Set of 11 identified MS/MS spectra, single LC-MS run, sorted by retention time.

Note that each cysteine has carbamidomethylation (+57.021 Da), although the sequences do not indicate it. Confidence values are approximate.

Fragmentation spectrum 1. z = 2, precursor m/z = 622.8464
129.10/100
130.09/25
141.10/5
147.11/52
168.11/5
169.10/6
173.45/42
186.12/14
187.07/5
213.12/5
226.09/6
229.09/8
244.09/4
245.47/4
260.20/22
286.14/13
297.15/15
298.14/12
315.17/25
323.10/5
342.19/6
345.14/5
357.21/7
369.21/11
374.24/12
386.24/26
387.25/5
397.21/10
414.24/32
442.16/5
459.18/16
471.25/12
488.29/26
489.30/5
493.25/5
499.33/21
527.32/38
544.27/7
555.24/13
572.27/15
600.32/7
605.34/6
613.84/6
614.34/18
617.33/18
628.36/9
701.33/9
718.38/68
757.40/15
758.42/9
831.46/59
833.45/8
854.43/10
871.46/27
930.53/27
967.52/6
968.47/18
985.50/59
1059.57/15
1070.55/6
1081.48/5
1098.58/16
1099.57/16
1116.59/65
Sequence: KGEVITENNIK
Confidence: very strong
Peak identities: y1-H2O (129.10); y1-NH3 (130.09); y1 (147.11); b2-H2O (168.11); b2-NH3 (169.10); b2 (186.12); int(GE) (187.07); y2 (260.20); int(GEV) (286.14); b3-H2O (297.15); b3-NH3 (298.14); b3 (315.17); y3-NH3 (357.21); y3 (374.24); a4 (386.24); b4-NH3 (397.21); b4 (414.24); y4-NH3 (471.25); y4 (488.29); b9^2+ (493.25); a5 (499.33); b5 (527.32); prec-H2O^2+ (613.84); prec-NH3^2+ (614.34); y5 (617.33); y6 (718.38); b7 (757.40); y7 (831.46); b8-NH3 (854.43); b8 (871.46); y8 (930.53); b9-NH3 (968.47); b9 (985.50); y9 (1059.57); b10 (1098.58); y10-NH3 (1099.57); y10 (1116.59)

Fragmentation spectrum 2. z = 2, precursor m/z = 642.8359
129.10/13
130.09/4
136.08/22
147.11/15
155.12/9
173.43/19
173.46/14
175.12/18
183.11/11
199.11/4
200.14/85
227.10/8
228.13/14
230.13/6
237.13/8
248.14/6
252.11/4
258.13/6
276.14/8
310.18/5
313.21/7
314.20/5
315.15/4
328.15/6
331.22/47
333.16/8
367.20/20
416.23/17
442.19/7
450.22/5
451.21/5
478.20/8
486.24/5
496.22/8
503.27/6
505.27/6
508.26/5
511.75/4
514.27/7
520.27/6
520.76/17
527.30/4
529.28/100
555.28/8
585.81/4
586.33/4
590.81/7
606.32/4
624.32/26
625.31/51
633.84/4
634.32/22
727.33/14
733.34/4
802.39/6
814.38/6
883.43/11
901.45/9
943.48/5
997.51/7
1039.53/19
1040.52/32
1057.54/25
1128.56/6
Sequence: NIPETNIGDRR
Confidence: very strong
Peak identities: y1 (175.12); int(PE-CO) (199.11); a2 (200.14); int(PE) (227.10); b2 (228.13); y2-H2O (313.21); int(PET) (328.15); y2 (331.22); y7^2+ (416.23); int(PETN) (442.19); y4-NH3 (486.24); y4 (503.27); y9-H2O^2+ (520.27); y9-NH3^2+ (520.76); y9^2+ (529.28); b5 (555.28); y10^2+ (585.81); prec-H2O^2+ (633.84); prec-NH3^2+ (634.32); y9-H2O (1039.53); y9-NH3 (1040.52); y9 (1057.54)

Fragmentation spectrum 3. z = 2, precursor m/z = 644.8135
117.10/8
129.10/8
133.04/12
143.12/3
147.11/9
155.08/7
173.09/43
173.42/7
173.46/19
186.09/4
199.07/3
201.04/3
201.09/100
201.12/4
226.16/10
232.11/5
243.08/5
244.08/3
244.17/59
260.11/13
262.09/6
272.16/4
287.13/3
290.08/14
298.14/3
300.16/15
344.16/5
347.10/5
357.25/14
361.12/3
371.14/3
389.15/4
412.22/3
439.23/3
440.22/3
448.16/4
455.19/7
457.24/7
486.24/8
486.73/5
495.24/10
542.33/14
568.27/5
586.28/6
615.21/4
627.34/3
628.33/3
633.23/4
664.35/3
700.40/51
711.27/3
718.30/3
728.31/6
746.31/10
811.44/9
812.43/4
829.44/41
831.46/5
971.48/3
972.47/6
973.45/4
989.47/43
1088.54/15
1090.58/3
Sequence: AEVCEGTGQLPK
Confidence: very strong
Peak identities: y1-H2O (129.10); imm. C(cam) (133.04); y1 (147.11); a2 (173.09); b2 (201.09); y2-H2O (226.16); int(VC-CO) (232.11); y2 (244.17); int(VC) (260.11); int(CE-CO) (262.09); a3 (272.16); int(TGQ) (287.13); int(CE) (290.08); b3 (300.16); int(GTGQ) (344.16); int(CEG) (347.10); y3 (357.25); int(EVC) (389.15); y9-H2O^2+ (486.24); y9-NH3^2+ (486.73); y9^2+ (495.24); y5 (542.33); y7 (700.40); y8-H2O (811.44); y8 (829.44); y9 (989.47); y10 (1088.54)

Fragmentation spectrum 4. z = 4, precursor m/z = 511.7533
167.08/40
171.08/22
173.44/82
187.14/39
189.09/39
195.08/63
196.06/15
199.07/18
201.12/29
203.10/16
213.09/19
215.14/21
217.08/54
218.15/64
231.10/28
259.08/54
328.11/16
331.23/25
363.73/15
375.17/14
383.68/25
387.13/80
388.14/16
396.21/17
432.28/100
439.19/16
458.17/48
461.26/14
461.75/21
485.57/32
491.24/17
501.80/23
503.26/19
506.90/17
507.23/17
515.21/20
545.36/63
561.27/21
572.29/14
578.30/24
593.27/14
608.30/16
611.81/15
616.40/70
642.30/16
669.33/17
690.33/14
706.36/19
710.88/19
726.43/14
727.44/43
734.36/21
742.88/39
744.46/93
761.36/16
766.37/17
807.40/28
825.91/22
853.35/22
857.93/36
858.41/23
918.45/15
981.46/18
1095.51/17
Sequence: ITDTEFDKIKNEM[Oxidation]STQK
Confidence: strong
Peak identities: a2 (187.14); b2 (215.14); y8^2+ (491.24); y14^3+ (572.29); y5-NH3 (593.27); y11^2+ (669.33); y12-CH4SO^2+ (710.88); y12-NH3^2+ (734.36); y12^2+ (742.88); y13^2+ (807.40); y14^2+ (857.93); y8 (981.46)

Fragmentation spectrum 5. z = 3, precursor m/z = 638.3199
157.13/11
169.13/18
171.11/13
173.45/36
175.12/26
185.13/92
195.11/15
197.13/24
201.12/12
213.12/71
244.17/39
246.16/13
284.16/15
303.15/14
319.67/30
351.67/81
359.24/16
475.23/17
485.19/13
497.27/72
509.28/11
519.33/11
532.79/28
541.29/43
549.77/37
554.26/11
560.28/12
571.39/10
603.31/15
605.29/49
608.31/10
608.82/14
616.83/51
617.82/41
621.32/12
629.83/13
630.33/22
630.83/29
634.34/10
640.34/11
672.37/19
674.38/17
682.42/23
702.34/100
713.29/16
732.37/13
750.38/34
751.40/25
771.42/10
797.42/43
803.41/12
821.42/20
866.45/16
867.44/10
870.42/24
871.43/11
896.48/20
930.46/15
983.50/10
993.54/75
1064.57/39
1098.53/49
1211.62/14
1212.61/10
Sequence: KKEPEEEIDIPPWM[Oxidation]R
Confidence: strong
Peak identities: y1 (175.12); y4^2+ (303.15); y5-CH4SO^2+ (319.67); y5^2+ (351.67); y4-CH4SO (541.29); b9^2+ (549.77); y4 (605.29); y5 (702.34); y7-CH4SO (866.45); b7 (870.42); y7 (930.46); b8 (983.50); b9 (1098.53); b10 (1211.62)

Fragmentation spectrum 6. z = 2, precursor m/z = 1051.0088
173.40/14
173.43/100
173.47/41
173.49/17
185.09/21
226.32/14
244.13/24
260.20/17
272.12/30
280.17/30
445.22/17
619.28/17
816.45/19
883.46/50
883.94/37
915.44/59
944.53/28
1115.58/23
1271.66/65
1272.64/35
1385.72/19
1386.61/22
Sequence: DGVPSIM[Oxidation]NPDDKGGLEEALK
Confidence: strong
Peak identities: a3 (244.13); y2 (260.20); b3 (272.12); y8 (816.45); y17-CH4SO^2+ (883.46); y17^2+ (915.44); y9 (944.53); y12 (1271.66)

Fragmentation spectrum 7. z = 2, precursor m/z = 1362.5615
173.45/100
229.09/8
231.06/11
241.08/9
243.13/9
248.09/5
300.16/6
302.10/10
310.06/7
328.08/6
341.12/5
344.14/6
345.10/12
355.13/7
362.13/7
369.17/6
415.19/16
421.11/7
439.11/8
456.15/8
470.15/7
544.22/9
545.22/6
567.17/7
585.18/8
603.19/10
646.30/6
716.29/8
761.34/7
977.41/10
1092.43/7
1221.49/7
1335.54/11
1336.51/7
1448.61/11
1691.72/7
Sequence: KEVSSDDTDDENLEIDDAIEENND
Confidence: strong
Peak identities: y2-NH3 (231.06); y2 (248.09); int(DAI) (300.16); y3-NH3 (345.10); y3 (362.13); int(IDDA) (415.19); y5-NH3 (603.19); b6 (646.30); b13-NH3^2+ (716.29); b7 (761.34); b9 (977.41); b10 (1092.43); b11 (1221.49); b12 (1335.54); b13 (1448.61)

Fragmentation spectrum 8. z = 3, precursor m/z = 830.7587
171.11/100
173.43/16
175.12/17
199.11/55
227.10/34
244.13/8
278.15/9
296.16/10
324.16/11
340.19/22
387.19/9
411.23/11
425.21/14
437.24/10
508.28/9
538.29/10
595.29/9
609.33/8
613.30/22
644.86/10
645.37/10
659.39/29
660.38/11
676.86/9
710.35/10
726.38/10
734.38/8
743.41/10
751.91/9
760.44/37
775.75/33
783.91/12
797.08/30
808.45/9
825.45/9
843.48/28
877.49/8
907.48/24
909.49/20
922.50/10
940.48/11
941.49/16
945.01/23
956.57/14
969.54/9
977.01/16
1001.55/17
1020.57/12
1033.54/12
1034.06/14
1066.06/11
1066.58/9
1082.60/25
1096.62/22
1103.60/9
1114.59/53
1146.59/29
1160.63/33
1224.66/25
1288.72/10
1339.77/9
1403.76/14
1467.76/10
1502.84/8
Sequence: TPPELASDIVDKGM[Oxidation]IM[Oxidation]TGGGSLIR
Confidence: very strong
Peak identities: a2 (171.11); y1 (175.12); b2 (199.11); b3-H2O (278.15); b3 (296.16); int(PPE) (324.16); int(PEL) (340.19); int(LASD) (387.19); int(PELA) (411.23); b4 (425.21); int(PPEL) (437.24); int(PPELA) (508.28); b5 (538.29); b6 (609.33); int(PELASD) (613.30); y13-CH4SO^2+ (644.86); y13-CH4SO^2+ 13C (645.37); y7 (659.39); y13^2+ (676.86); y14^2+ (734.38); y8-NH3 (743.41); y15-CH4SO^2+ (751.91); y8 (760.44); y15^2+ (783.91); y23^3+ (797.08); y9-CH4SO (843.48); y9 (907.48); y18-CH4SO^2+ (909.49); y18^2+ (941.49); y10-CH4SO (956.57); y19^2+ (977.01); y20-CH4SO^2+ (1001.55); y10 (1020.57); y20^2+ (1033.54); y11-CH4SO (1103.60); y22-CH4SO^2+ (1114.59); y22^2+ (1146.59); y12-CH4SO (1160.63); y13-CH4SO (1288.72); y14-CH4SO (1403.76); y14 (1467.76)

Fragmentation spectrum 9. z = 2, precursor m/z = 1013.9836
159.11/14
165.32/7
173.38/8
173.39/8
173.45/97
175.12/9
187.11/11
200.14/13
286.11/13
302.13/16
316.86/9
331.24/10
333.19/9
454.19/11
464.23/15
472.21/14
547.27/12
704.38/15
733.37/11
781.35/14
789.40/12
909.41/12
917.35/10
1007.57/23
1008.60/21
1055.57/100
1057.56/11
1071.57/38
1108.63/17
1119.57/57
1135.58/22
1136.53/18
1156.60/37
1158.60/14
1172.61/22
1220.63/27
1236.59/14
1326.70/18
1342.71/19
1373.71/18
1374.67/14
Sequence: SVDTSM[Oxidation]GLTPLQGLM[Oxidation]MGTR
Confidence: strong
Peak identities: a2 (159.11); y1 (175.12); b2 (187.11); b3 (302.13); y3 (333.19); y4 (464.23); b5-H2O (472.21); y5-CH4SO (547.27); y10-CH4SO (1055.57); y10 (1119.57); y11 (1220.63); y13-NH3 (1373.71)

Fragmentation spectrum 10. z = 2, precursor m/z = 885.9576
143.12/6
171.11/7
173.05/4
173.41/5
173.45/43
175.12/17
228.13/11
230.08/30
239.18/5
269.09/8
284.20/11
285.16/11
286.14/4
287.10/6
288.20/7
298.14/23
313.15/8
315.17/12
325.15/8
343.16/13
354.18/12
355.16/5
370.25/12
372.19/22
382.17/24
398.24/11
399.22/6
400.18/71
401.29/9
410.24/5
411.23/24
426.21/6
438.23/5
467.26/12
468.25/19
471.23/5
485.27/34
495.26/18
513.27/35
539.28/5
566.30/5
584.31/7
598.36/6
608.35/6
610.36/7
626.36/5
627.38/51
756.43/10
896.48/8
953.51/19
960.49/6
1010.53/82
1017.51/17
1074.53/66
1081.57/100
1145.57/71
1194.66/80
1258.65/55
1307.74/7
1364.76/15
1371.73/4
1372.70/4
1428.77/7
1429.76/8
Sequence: DGGLGIIAGGGM[Oxidation]EPELLR
Confidence: very strong
Peak identities: int(GL-CO) (143.12); int(GL) (171.11); b2 (173.05); y1 (175.12); int(GGL) (228.13); b3 (230.08); int(LGI) (284.20); int(GGLG) (285.16); y2 (288.20); a4 (315.17); b4-H2O (325.15); b4 (343.16); a5 (372.19); b5-H2O (382.17); b5 (400.18); y3 (401.29); a6 (485.27); b6-H2O (495.26); b6 (513.27); a7 (598.36); b7-H2O (608.35); y5-NH3 (610.36); b7 (626.36); y5 (627.38); y6 (756.43); y8-CH4SO (896.48); y9-CH4SO (953.51); y8 (960.49); y10-CH4SO (1010.53); y9 (1017.51); y10 (1074.53); y11-CH4SO (1081.57); y11 (1145.57); y12-CH4SO (1194.66); y12 (1258.65); y13-CH4SO (1307.74); y14-CH4SO (1364.76); y13 (1371.73); y14 (1428.77)

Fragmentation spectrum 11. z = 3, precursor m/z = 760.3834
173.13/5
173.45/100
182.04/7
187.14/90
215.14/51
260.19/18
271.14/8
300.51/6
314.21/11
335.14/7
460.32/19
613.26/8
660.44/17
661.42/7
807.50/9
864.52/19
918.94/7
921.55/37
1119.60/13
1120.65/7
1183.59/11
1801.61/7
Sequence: TLVGNYM[Oxidation]TSLDM[Oxidation]GGFSISLLK
Confidence: very strong
Peak identities: y3^2+ (187.14); b2 (215.14); y2 (260.19); b3 (314.21); int(GNY) (335.14); y4 (460.32); y6 (660.44); y7 (807.50); y8 (864.52); y9 (921.55); y11-CH4SO (1119.60); y11 (1183.59)

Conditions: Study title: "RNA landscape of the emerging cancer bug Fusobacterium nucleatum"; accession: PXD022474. Biological source: Fusobacterium nucleatum subsp. nucleatum ATCC 23726. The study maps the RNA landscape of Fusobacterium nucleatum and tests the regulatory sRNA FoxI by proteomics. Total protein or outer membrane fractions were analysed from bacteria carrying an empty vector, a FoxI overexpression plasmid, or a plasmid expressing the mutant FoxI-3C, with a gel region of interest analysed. Recorded for this sample: strain: ATCC 23726. Peptides were generated by digestion with trypsin. The instrument was Orbitrap Fusion, and the fragmentation method was HCD.